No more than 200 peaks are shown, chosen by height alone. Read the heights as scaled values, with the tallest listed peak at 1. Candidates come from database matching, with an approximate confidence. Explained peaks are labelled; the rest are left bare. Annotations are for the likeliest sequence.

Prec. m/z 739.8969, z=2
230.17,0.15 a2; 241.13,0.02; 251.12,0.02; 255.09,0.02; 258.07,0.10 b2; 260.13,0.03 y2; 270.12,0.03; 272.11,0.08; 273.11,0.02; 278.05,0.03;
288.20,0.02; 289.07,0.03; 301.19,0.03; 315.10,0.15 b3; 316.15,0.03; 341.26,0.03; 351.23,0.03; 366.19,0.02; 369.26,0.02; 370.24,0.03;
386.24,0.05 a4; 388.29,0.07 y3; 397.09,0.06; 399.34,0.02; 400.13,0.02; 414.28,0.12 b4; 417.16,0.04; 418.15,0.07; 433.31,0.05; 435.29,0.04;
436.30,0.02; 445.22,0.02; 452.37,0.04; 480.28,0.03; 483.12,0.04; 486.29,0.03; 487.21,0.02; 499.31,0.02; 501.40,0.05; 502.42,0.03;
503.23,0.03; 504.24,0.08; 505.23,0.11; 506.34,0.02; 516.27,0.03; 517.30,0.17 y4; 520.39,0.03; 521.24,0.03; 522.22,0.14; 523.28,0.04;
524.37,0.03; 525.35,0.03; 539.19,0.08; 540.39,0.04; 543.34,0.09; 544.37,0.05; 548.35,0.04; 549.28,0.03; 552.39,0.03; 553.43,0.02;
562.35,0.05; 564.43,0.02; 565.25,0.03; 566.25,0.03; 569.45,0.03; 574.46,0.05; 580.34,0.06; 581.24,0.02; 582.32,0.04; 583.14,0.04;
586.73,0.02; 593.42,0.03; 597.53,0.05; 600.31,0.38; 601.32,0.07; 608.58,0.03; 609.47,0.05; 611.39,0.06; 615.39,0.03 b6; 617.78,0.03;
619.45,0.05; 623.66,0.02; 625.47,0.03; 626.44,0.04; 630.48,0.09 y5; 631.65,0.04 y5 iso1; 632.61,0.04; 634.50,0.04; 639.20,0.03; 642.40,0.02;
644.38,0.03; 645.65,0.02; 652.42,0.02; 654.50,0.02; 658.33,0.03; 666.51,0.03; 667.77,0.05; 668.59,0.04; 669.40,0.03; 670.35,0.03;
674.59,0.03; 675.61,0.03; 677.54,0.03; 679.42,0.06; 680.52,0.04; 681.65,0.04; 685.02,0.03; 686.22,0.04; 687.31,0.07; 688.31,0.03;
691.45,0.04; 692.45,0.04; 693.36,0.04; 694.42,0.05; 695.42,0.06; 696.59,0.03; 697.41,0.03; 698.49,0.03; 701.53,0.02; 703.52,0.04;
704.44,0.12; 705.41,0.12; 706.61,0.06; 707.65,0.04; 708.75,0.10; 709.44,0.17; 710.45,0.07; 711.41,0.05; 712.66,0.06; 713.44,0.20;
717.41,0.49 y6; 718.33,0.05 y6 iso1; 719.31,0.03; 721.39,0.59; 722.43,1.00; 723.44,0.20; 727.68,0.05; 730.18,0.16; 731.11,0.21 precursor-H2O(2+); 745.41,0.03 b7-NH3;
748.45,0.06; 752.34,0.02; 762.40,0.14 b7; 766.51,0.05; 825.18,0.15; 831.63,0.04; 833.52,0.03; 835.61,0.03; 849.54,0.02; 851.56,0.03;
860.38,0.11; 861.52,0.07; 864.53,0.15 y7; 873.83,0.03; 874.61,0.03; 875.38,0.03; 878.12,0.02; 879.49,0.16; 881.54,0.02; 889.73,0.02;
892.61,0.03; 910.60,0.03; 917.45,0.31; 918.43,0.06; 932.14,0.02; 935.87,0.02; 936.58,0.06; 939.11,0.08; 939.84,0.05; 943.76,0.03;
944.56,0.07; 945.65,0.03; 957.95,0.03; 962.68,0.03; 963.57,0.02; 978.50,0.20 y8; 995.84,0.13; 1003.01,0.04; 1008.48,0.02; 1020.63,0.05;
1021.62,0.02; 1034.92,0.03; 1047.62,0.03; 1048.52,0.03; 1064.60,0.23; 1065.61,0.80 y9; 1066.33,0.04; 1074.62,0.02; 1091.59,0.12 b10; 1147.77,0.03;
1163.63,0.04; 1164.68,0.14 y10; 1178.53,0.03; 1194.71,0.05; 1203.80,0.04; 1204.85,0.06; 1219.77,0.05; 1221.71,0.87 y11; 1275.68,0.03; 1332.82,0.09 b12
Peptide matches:
1. [Carbamidomethyl]-SIGVSNFSLEQLK, moderate
Measured neutral mass: 1477.779 Da

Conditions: Organism: Bacillus subtilis subsp. subtilis str. 168. The proteins underwent trypsin digestion. For these spectra the fragmentation method was CID. The fragment scans are low resolution (about ±0.5 m/z).